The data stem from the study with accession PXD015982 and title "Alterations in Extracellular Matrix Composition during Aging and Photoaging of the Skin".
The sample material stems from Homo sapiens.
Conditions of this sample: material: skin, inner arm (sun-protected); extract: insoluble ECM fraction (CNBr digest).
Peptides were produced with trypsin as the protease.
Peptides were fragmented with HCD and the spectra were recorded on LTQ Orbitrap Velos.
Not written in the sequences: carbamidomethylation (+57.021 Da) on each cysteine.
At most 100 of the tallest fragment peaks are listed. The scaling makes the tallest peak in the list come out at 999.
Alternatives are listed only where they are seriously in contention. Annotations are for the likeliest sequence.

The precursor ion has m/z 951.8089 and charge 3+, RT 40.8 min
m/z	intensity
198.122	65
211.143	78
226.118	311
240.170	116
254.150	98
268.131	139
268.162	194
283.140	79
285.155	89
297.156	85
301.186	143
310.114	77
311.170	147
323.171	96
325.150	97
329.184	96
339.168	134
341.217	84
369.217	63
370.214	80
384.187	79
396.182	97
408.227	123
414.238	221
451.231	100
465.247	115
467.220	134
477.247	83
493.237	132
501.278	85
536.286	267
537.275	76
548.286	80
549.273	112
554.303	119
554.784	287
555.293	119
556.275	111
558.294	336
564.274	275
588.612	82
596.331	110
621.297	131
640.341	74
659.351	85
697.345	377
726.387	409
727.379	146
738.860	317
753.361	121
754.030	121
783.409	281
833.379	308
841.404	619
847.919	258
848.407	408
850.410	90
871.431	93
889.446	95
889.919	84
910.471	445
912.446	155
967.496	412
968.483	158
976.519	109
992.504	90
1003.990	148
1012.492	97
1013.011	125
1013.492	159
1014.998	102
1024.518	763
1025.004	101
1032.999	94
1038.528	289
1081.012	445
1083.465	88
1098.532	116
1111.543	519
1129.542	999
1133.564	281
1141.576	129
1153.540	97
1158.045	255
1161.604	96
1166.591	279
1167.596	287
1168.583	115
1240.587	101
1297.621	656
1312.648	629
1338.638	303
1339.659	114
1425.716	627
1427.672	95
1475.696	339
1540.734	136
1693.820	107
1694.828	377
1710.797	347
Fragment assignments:
| m/z | ion |
|---|---|
| 1129.542 | y_26++ |
| 1024.518 | y_12 |
| 1297.621 | y_15 |
| 1425.716 | y_16 |
| 1111.543 | y_13 |
| 1081.012 | y_25++ |
| 967.496 | y_11 |
| 726.387 | y_8 |
| 1694.828 | y_19 |
| 558.294 | y_6 |
| 226.118 | internal GPA |
| 783.409 | y_9 |
| 847.919 | y_19++ |
| 1158.045 | y_27++ |
| 311.170 | b_4-H2O |
| 301.186 | a_4 |
| 268.131 | internal GPP(+15.99) |
| 1540.734 | y_17 |
| 339.168 | internal P(+15.99)GPA |
| 493.237 | internal PP(+15.99)GPAG |
| 408.227 | b_5-H2O |
| 1168.583 | b_28-NH3++ |
| 556.275 | y_13++ |
| 596.331 | b_7 |
| 1240.587 | y_14 |
| 451.231 | internal PAGAPG |
| 254.150 | b_3-H2O |
| 325.150 | internal GPP(+15.99)G |
| 329.184 | b_4 |
| 323.171 | internal PAGP |
| 992.504 | b_23++ |
| 501.278 | y_5 |
| 297.156 | internal PAGA |
| 283.140 | internal GPAG |
Interpretation: GLTGPIGPP(+15.99)GPAGAPGDKGESGPSGPAGPTGAR
Estimated confidence: 0.35
Lower-ranked matches: GLTGPIGPPGPAGAP(+15.99)GDKGESGPSGPAGPTGAR (prob. 0.20); GLTGPIGPPGP(+15.99)AGAPGDKGESGPSGPAGPTGAR (prob. 0.15); something else (prob. 0.30)
The site of the modification is ambiguous.